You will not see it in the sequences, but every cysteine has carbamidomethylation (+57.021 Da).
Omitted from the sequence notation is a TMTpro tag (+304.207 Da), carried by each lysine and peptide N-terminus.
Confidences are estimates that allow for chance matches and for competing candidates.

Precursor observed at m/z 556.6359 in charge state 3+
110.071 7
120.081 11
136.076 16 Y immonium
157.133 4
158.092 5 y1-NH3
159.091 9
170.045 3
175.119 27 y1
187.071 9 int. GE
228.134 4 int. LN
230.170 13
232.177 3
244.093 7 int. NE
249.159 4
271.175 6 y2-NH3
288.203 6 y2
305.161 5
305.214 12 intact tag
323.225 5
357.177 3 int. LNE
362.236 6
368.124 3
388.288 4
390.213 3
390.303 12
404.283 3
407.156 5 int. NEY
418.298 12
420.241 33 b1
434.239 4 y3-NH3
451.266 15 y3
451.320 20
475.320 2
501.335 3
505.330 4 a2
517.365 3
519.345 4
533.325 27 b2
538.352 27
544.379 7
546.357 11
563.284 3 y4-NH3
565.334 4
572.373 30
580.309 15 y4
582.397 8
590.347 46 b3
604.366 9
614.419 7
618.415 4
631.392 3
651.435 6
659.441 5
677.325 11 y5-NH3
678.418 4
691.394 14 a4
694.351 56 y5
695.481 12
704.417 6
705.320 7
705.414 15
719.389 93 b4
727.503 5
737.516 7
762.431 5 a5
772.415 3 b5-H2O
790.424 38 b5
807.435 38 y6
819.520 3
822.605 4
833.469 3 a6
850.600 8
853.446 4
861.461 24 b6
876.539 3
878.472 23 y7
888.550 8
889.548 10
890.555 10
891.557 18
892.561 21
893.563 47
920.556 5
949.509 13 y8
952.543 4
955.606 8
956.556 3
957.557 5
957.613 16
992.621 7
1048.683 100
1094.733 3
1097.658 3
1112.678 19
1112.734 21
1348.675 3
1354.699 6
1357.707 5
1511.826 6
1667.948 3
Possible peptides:
1) DLGEAALNEYLR (confidence 0.99)
Modifications: only the fixed ones
Calculated monoisotopic mass: 1666.8851 Da
Explained intensity: 46%
Bonds covered: 11 of 11
From protein: Cytosolic 10-formyltetrahydrofolate dehydrogenase (Aldh1l1, Q8R0Y6)
Taxon: Mus musculus
Neutral mass: 1666.886 Da

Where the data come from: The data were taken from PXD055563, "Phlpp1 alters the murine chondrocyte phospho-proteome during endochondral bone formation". The origin of the sample is Mus musculus. Experimental condition: material: chondrocytes; extract: total protein (unenriched); fraction: 09. Cleaved with trypsin. Measured on Orbitrap Fusion Lumos.